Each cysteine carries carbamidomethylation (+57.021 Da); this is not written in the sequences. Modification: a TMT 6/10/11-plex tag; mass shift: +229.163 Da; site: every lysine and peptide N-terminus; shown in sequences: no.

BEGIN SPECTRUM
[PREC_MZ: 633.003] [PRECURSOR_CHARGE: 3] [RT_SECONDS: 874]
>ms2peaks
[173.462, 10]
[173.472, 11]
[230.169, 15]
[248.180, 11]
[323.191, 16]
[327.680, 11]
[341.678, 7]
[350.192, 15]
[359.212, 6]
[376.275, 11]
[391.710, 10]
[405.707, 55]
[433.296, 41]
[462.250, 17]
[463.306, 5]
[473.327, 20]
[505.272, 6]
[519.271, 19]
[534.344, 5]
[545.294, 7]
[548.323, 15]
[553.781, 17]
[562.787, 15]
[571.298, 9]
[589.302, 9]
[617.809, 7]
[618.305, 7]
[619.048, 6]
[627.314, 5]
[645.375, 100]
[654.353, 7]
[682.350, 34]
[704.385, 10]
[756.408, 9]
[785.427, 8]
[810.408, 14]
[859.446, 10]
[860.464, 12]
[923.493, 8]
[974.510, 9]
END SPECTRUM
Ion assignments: cleaved tag (230.169), y4^2 (323.191), b3^2 (341.678), b1 (359.212), y1 (376.275), b4^2 (405.707), y2 (433.296), b5^2 (462.250), b6^2 (519.271), b2 (545.294), y3 (548.323), b7-18^2 (553.781), b7^2 (562.787), b8-18^2 (617.809), b8-17^2 (618.305), y4 (645.375), a3 (654.353), b3 (682.350), y5-17 (756.408), b4 (810.408), y6 (860.464), b5 (923.493), y7 (974.510)
Leading candidate: EWHQLNSQPDGK (confident, 99%)
Mods: only the fixed ones | Formula: C78[13C]8H131N21[15N]2O25 | Monoisotopic mass: 1895.9896 Da | Matched intensity: 73% | Cleavages seen: 11 of 11 | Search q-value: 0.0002 | Species: Chaetomium thermophilum | Measured neutral mass: 1895.987 Da | Order not shown by the fragments: none

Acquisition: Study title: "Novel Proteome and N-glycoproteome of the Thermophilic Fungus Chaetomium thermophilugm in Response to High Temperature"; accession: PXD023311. The sample is from Thermochaetoides thermophila. Enzyme: trypsin. Data were collected with HCD fragmentation on Q Exactive Plus.